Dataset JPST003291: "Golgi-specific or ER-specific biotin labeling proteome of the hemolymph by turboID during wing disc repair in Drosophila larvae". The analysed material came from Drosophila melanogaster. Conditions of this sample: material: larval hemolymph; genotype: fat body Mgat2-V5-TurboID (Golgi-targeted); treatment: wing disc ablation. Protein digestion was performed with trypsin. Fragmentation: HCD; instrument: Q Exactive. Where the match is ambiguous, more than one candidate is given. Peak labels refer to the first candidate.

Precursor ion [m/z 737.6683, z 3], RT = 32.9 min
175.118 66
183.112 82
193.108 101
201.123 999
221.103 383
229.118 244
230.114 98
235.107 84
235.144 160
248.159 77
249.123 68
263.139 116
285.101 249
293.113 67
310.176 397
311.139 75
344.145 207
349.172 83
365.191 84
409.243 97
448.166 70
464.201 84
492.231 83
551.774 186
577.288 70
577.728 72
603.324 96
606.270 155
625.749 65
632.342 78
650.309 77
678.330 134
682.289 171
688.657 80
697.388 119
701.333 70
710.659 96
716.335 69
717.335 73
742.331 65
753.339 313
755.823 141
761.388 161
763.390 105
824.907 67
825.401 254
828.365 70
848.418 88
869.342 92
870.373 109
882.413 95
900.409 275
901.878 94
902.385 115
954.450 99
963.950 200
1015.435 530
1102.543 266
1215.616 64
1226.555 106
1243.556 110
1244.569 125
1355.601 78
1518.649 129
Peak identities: 310.176: y2; 409.243: y3; 848.418: y6; 824.907: y13 2+; 882.413: y14 2+; 963.950: y15 2+; 688.657: y16 3+; 285.101: b2; 448.166: b3; 625.749: b10 2+; 682.289: b11 2+; 755.823: b12 2+; 901.878: b14 2+; 221.103: b2-CH4SO; 716.335: p-CH4SO 3+; 902.385: b14 2+ 13C
Proposed sequence: M(ox)HYDTSMRDPIFYEVYK [98%]
Modifications: oxidation on M1
Formula: C100H143N23O30S2
Matched intensity: 26%
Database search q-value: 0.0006
Protein: Larval serum protein 2 (Lsp2, Q24388)
Residues: 398-414
Stretches of unproven order: T5-P10, Y13-E14, Y16-K17